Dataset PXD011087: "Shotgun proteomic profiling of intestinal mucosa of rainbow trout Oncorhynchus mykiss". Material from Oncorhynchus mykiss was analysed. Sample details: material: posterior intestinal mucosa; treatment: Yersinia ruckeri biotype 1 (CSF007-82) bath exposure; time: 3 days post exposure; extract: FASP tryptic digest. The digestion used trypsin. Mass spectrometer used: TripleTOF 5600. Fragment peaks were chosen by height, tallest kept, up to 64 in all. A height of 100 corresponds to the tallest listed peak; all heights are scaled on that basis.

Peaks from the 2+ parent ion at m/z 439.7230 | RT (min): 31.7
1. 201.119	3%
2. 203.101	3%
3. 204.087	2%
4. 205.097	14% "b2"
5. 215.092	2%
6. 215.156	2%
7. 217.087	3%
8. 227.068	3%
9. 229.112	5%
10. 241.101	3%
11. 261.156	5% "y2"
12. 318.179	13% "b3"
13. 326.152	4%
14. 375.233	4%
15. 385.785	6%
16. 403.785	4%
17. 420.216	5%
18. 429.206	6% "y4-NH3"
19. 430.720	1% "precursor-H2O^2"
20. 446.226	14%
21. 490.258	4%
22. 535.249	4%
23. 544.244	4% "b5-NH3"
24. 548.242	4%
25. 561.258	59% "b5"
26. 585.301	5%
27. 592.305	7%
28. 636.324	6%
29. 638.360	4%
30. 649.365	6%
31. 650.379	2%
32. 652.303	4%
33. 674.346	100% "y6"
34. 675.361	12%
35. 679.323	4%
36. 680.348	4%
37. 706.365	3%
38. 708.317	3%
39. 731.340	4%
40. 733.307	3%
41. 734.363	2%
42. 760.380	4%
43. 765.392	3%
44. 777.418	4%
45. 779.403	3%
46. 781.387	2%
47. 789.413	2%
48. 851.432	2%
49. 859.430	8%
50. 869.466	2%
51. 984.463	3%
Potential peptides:
1. GFLDQGNK 98%
Calculated monoisotopic mass: 877.4294 Da
Intensity explained: 54%
Bond coverage: 4 of 7
Measured neutral mass: 877.431 Da
Stretches of unproven order: G1-F2, D4-Q5, N7-K8